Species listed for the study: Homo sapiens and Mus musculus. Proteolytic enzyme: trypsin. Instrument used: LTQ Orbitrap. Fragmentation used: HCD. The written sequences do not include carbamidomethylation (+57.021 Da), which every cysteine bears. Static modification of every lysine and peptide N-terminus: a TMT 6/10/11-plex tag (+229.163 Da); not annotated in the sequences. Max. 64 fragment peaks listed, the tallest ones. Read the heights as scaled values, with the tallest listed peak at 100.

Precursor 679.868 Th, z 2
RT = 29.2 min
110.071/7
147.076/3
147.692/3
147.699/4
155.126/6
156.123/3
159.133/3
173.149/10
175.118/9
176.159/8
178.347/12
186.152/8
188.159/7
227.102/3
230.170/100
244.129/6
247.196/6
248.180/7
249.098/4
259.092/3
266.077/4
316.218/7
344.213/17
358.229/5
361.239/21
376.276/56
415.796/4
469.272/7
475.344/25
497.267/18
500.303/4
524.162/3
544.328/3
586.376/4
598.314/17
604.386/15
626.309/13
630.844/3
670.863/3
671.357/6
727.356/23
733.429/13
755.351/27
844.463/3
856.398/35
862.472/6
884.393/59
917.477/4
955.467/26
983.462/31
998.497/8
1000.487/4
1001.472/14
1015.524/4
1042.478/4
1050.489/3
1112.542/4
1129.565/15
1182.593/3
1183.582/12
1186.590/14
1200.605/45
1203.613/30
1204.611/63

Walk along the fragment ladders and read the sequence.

The 2+ precursor at m/z 679.868 corresponds to a neutral mass of 1357.721 Da.

Reading from the C-terminal end, the y series starts at water plus a proton (19.018):
y1 376.276: +357.258 = K(+229.16)
y2 475.344: +99.068 = V
y3 604.386: +129.042 = E
y4 733.429: +129.043 = E
y5 862.472: +129.043 = E
y6 1015.524: +153.052 = H(+15.99)
The gap from the last y ion to the whole peptide (MH+) is 343.20, which corresponds to N with the terminal +229.16

b series, reading in from the N-terminus, initial value a proton (1.007):
b1 344.213: +343.206 = N with the terminal +229.16
b2 497.267: +153.054 = H(+15.99)
b3 626.309: +129.042 = E
b4 755.351: +129.042 = E
b5 884.393: +129.042 = E
b6 983.462: +99.069 = V
Step from the last b ion to MH+ less water: 357.26 = K(+229.16)

Peptide matched to the spectrum: NH[+15.9949]EEEVK, computed mass 1357.724 Da.

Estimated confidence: 0.90
Peak assignments: {"Imm-H": 110.07, "cleaved tag": 230.17, "a1": 316.22, "b1": 344.21, "y1": 376.28, "a2": 469.27, "y2": 475.34, "b2": 497.27, "y3-H2O": 586.38, "a3": 598.31, "y3": 604.39, "b3": 626.31, "precursor-H2O²⁺": 670.86, "precursor-NH3²⁺": 671.36, "a4": 727.36, "y4": 733.43, "b4": 755.35, "y5-H2O": 844.46, "a5": 856.40, "y5": 862.47, "b5": 884.39, "a6": 955.47, "b6": 983.46, "y6-NH3": 998.50, "y6": 1015.52}